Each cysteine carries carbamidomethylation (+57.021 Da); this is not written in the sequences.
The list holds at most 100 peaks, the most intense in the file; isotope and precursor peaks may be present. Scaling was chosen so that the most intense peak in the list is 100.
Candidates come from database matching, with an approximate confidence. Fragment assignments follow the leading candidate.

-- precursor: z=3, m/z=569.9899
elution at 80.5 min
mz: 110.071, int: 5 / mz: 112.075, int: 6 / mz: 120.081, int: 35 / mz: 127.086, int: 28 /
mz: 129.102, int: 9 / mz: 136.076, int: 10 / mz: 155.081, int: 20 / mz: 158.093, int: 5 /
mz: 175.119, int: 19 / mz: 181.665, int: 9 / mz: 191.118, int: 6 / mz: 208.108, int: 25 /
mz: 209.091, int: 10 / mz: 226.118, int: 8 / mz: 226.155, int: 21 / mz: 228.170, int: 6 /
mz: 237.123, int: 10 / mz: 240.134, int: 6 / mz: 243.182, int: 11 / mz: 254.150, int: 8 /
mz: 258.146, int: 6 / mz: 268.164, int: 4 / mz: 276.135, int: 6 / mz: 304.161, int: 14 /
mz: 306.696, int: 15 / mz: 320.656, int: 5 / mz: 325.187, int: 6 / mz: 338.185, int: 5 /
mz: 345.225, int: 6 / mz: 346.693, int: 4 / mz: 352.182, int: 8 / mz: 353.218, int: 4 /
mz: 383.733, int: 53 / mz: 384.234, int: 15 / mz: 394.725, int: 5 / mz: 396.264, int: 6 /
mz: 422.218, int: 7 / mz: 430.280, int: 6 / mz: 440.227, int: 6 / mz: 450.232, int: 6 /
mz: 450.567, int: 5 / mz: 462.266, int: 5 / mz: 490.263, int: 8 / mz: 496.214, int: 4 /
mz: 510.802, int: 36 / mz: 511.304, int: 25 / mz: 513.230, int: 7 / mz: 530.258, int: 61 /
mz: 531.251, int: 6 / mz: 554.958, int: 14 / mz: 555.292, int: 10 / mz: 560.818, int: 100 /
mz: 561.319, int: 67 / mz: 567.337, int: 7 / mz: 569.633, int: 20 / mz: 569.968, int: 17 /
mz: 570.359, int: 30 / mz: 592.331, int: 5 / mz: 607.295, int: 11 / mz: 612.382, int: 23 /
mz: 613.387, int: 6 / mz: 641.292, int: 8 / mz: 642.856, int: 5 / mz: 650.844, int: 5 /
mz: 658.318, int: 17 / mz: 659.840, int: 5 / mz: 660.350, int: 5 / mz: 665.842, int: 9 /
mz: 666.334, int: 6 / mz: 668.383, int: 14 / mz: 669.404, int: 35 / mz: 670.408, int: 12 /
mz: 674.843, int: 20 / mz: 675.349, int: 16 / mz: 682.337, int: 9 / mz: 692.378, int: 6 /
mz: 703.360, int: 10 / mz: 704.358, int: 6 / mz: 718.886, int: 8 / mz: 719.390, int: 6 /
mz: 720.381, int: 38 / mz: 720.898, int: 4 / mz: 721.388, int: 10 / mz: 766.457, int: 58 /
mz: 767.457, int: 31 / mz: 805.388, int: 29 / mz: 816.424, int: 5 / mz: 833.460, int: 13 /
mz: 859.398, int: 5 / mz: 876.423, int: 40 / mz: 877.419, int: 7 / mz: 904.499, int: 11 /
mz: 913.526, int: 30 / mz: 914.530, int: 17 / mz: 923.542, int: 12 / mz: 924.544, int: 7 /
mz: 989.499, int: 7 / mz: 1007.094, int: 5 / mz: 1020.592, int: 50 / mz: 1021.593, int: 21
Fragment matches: y1 +R 175.119; y4 +GVV 430.280; y5 +H 567.337; y6 +T 668.383; y9 +GVV 923.542; y10 +P 1020.592; y10++ 510.802; y11++ +Y 592.331; y12++ +T 642.856; y14++ +GV 720.898; b2 +GP 155.081; b3 +L 268.164; b4 +G 325.187; y1-NH3 158.093; a2 127.086; H immonium 110.071; Y immonium 136.076; y10++ isotope 511.304; y9 isotope 924.544; y10 isotope 1021.593
Ranking:
  GPLGVTYPGVVTHGVVR (confidence 99%)
Mods: none
Molecular formula: C78H126N22O21
Error: +0.6 ppm
Share of listed intensity explained: 19%
Protein: Polyphosphate glucokinase (ppgK, P9WIN1)
Location: 75-91
Species: Mycobacterium tuberculosis
Residues the ladder does not order: G1-P2, G9-V11, G14-V16
Further peaks fit a co-eluting peptide: GQHVANLLAFQPEER (3+), giving y2 304.161; y4 530.258; b6 607.295; y5 658.318; b7 720.381; b8 833.460; y7 876.423; b9 904.499; y8 989.499

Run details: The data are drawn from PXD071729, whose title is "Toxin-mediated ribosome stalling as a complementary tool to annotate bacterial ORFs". Species of origin: Mycobacterium tuberculosis H37Rv. Cleaved with trypsin. Mass spectrometer: Orbitrap Eclipse.